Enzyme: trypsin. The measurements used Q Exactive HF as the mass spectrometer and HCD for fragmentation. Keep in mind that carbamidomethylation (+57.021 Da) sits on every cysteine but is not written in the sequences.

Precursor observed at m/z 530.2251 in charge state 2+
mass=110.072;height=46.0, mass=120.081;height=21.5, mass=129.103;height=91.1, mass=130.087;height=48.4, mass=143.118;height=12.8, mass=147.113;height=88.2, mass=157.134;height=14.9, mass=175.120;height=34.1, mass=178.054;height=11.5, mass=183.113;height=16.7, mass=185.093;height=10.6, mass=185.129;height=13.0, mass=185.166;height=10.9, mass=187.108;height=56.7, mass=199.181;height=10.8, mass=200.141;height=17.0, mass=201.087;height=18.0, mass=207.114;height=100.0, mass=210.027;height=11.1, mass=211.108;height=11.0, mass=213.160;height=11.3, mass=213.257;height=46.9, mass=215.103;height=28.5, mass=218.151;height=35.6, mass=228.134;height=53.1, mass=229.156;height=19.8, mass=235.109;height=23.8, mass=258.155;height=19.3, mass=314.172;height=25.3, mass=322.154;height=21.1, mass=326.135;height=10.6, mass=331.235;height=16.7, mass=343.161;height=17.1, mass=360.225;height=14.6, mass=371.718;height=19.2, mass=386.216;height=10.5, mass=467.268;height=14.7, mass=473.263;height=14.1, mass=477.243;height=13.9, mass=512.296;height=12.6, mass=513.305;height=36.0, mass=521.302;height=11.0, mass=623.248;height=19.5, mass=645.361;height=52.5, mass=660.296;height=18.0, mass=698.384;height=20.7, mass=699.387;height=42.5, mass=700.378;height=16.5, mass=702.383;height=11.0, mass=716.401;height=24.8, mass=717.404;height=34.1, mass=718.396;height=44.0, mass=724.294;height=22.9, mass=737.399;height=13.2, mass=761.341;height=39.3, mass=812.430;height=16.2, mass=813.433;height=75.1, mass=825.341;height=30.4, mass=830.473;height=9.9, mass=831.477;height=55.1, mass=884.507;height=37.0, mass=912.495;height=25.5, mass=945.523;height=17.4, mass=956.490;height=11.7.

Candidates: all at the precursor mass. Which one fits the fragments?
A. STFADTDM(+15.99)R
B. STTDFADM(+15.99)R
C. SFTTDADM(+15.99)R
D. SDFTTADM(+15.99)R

The answer is C. In terms of matched b and y ions, the counts are 3 for A, 2 for B, 6 for C and 2 for D.

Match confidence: 99%
Peaks accounted for: 120.08: imm F, 175.12: y1, 207.11: a2, 235.11: b2, 258.16: y2-CH4SO, 322.15: y2, 623.25: y5, 660.30: y6-CH4SO, 724.29: y6, 761.34: y7-CH4SO, 825.34: y7